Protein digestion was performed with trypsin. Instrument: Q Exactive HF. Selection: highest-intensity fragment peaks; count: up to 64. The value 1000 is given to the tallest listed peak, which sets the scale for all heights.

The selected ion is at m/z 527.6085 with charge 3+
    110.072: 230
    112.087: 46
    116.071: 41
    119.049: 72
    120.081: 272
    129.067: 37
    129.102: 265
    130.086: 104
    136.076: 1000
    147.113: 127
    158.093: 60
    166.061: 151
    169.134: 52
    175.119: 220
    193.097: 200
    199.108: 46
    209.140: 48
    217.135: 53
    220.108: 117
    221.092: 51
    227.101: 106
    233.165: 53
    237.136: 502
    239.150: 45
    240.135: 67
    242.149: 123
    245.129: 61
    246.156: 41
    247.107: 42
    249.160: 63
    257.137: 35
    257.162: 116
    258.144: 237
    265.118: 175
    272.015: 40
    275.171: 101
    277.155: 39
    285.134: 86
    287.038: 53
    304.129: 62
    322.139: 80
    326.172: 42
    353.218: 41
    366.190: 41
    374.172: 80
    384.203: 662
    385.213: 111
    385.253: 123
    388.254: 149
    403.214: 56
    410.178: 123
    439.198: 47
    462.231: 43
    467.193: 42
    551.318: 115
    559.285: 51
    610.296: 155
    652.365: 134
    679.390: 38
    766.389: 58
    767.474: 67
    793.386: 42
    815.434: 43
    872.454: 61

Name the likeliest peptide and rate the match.
VHFPEVGYTYLQK
Confidence: high, 99%

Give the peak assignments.
H immonium 110.072; F immonium 120.081; y1-H2O 129.102; y1-NH3 130.086; Y immonium 136.076; y1 147.113; GY-CO internal 193.097; PE-CO internal 199.108; a2 209.140; FP-CO internal 217.135; GY internal 221.092; PE internal 227.101; b2 237.136; LQ internal 242.149; FP internal 245.129; YT-H2O internal 247.107; YL-CO internal 249.160; HF-CO internal 257.137; y2-H2O 257.162; y2-NH3 258.144; YT internal 265.118; y2 275.171; YL internal 277.155; HF internal 285.134; GYT-H2O internal 304.129; GYT internal 322.139; PEV internal 326.172; b3-H2O 366.190; FPE internal 374.172; b3 384.203; y3 388.254; y4 551.318; b5 610.296; y5 652.365; b7 766.389; y6 815.434; y7 872.454

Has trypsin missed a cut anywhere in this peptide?
None.

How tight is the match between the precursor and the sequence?
Expected m/z 527.6084; deviation +0.1 ppm.

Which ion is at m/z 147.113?
The m/z 147.113 peak is y1, meaning the last residue (K), charge 1+.

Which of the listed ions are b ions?
b2, b3, b5 and b7.